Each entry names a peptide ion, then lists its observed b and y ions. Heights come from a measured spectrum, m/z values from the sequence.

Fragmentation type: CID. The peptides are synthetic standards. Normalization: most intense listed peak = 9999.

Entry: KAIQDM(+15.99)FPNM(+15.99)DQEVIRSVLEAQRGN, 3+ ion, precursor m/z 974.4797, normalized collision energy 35
545.279 ; intensité 435 y5
556.309 ; intensité 652 b5
671.383 ; intensité 435 y12++
787.406 ; intensité 435 y7
799.934 ; intensité 1522 y14++
850.413 ; intensité 435 b7
947.466 ; intensité 9999 b8
1036.513 ; intensité 2174 y18++
1110.047 ; intensité 870 y19++
1183.565 ; intensité 1522 y20++
1189.080 ; intensité 435 b20++
1241.078 ; intensité 870 y21++
1305.108 ; intensité 217 y22++
1323.571 ; intensité 435 b11
1397.168 ; intensité 435 y24++

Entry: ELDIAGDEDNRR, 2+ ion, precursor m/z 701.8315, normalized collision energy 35
331.220 ; intensité 100 y2
358.161 ; intensité 600 b3
402.683 ; intensité 200 y6++
431.194 ; intensité 400 y7++
445.263 ; intensité 2199 y3
466.713 ; intensité 900 y8++
471.245 ; intensité 300 b4
523.255 ; intensité 9999 y9++
542.282 ; intensité 600 b5
560.290 ; intensité 600 y4
580.768 ; intensité 1700 y10++
637.310 ; intensité 1800 y11++
689.333 ; intensité 1600 y5
714.330 ; intensité 400 b7
843.373 ; intensité 400 b8
861.381 ; intensité 400 y7
932.418 ; intensité 200 y8
958.400 ; intensité 600 b9
1228.544 ; intensité 400 b11

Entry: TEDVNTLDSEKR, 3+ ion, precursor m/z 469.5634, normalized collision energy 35
231.098 ; intensité 900 b2
346.124 ; intensité 200 b3
424.727 ; intensité 200 y7++
481.749 ; intensité 300 y8++
531.283 ; intensité 700 y9++
588.796 ; intensité 9999 y10++
634.315 ; intensité 200 y5
653.318 ; intensité 1000 y11++
660.284 ; intensité 400 b6

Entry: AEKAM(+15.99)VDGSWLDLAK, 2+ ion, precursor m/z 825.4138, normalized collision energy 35
329.182 ; intensité 400 b3
331.234 ; intensité 1700 y3
400.219 ; intensité 1600 b4
445.243 ; intensité 100 y8++
446.261 ; intensité 1600 y4
502.756 ; intensité 100 y9++
547.254 ; intensité 1200 b5
559.345 ; intensité 1000 y5
602.787 ; intensité 100 b11++
625.808 ; intensité 200 y11++
646.323 ; intensité 1999 b6
660.300 ; intensité 700 b12++
661.326 ; intensité 400 y12++
716.842 ; intensité 900 b13++
725.374 ; intensité 9999 y13++
745.424 ; intensité 1300 y6
752.361 ; intensité 800 b14++
761.350 ; intensité 5297 b7
789.895 ; intensité 1999 y14++
818.371 ; intensité 400 b8
832.456 ; intensité 500 y7
889.478 ; intensité 7299 y8
905.403 ; intensité 600 b9
1004.505 ; intensité 6899 y9
1091.483 ; intensité 500 b10
1103.573 ; intensité 4599 y10
1204.567 ; intensité 1400 b11
1250.609 ; intensité 3798 y11
1319.594 ; intensité 3000 b12
1321.646 ; intensité 5297 y12
1432.678 ; intensité 1300 b13
1449.741 ; intensité 200 y13
1503.715 ; intensité 1600 b14

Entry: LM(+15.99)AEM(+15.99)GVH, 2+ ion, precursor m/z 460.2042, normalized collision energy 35
156.077 ; intensité 700 y1
261.127 ; intensité 2400 b2
312.167 ; intensité 400 y3
332.164 ; intensité 700 b3
403.662 ; intensité 2300 y7++
588.245 ; intensité 1100 y5
608.242 ; intensité 100 b5
659.282 ; intensité 9999 y6
764.332 ; intensité 600 b7
806.317 ; intensité 500 y7

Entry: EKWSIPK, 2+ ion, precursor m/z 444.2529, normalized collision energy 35
147.113 ; intensité 600 y1
244.166 ; intensité 7699 y2
258.145 ; intensité 500 b2
266.132 ; intensité 100 b4++
315.684 ; intensité 200 y5++
357.250 ; intensité 1200 y3
371.200 ; intensité 500 b6++
379.732 ; intensité 3999 y6++
531.256 ; intensité 300 b4
630.361 ; intensité 9999 y5
644.340 ; intensité 1600 b5
741.393 ; intensité 500 b6
758.456 ; intensité 100 y6